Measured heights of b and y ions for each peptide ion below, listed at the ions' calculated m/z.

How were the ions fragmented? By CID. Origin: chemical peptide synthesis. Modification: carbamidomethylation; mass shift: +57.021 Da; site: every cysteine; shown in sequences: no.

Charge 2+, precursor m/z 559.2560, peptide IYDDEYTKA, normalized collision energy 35
218.15 / 0.040 (y2),
277.15 / 0.190 (b2),
319.20 / 0.030 (y3),
363.67 / 0.020 (y6^2+),
392.18 / 0.060 (b3),
482.26 / 0.060 (y4),
502.71 / 0.060 (y8^2+),
507.21 / 0.260 (b4),
514.73 / 0.090 (b8^2+),
611.30 / 0.050 (y5),
636.25 / 0.050 (b5),
726.33 / 0.110 (y6),
799.31 / 0.040 (b6),
841.36 / 1.000 (y7),
900.36 / 0.130 (b7),
1004.42 / 0.190 (y8),
1028.46 / 0.010 (b8)

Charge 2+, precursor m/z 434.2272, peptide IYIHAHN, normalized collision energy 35
133.06 / 0.030 (y1),
239.61 / 0.040 (y4^2+),
270.12 / 0.100 (y2),
277.15 / 0.510 (b2),
296.15 / 0.260 (y5^2+),
341.16 / 0.200 (y3),
368.20 / 0.760 (b6^2+),
377.69 / 0.900 (y6^2+),
390.24 / 0.080 (b3),
478.22 / 0.390 (y4),
527.30 / 0.100 (b4),
591.30 / 1.000 (y5),
598.33 / 0.030 (b5),
735.39 / 0.140 (b6),
754.36 / 0.130 (y6)

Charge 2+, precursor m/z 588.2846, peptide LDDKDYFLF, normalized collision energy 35
166.09 / 0.040 (y1),
229.12 / 0.040 (b2),
236.62 / 0.010 (b4^2+),
279.17 / 0.210 (y2),
344.15 / 0.020 (b3),
426.24 / 0.080 (y3),
449.20 / 0.130 (b7^2+),
472.24 / 0.020 (b4),
474.23 / 0.020 (y7^2+),
505.75 / 0.660 (b8^2+),
531.74 / 0.100 (y8^2+),
704.33 / 0.010 (y5),
750.33 / 0.110 (b6),
832.42 / 0.030 (y6),
897.40 / 0.590 (b7),
947.45 / 0.140 (y7),
1010.48 / 1.000 (b8),
1062.48 / 0.060 (y8)